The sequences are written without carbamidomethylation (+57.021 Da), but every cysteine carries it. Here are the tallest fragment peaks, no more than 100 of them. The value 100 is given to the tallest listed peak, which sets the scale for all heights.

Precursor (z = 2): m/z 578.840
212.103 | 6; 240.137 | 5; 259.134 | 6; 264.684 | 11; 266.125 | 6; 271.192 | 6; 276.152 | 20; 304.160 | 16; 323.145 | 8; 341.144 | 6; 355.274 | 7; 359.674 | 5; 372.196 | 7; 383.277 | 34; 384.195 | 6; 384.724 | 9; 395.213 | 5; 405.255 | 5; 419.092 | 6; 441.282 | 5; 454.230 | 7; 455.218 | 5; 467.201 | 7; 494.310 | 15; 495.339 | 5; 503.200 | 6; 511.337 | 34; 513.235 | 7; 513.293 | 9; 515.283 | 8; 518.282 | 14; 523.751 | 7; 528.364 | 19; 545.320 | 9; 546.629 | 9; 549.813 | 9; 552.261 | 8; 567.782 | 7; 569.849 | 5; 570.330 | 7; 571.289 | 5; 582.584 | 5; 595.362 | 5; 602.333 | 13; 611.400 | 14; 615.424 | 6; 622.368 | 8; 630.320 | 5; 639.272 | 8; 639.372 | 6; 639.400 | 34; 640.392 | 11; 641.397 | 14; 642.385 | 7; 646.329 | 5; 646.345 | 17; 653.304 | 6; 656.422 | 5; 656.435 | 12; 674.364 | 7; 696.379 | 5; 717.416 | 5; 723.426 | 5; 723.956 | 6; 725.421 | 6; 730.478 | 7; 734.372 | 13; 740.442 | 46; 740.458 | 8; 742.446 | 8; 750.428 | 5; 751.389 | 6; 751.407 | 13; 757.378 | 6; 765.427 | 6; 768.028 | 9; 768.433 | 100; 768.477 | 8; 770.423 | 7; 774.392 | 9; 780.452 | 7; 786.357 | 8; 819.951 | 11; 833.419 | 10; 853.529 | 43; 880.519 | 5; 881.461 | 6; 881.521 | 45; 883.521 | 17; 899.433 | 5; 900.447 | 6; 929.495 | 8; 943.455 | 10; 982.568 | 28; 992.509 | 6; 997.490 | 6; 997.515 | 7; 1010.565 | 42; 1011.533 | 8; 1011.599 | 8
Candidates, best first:
  RLLQQEIEK	0.99
Mods: none
Formula: C50H89N15O16
Theoretical neutral mass: 1155.6612 Da
Measured neutral mass: 1155.665 Da
Explained peaks: 276.152 (y2), 518.282 (y4), 646.345 (y5), 774.392 (y6), 383.277 (b3), 511.337 (b4), 639.400 (b5), 768.433 (b6), 384.724 (b6^2), 881.521 (b7), 1010.565 (b8), 757.378 (y6-NH3), 982.568 (y8-H2O), 494.310 (b4-NH3), 622.368 (b5-NH3), 750.428 (b6-H2O), 751.407 (b6-NH3), 611.400 (a5), 740.442 (a6), 853.529 (a7), 570.330 (precursor-NH3^2)

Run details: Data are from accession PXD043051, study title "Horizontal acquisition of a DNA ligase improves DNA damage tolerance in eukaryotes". Biological source: Adineta vaga. enzyme=trypsin. Instrument = timsTOF Pro.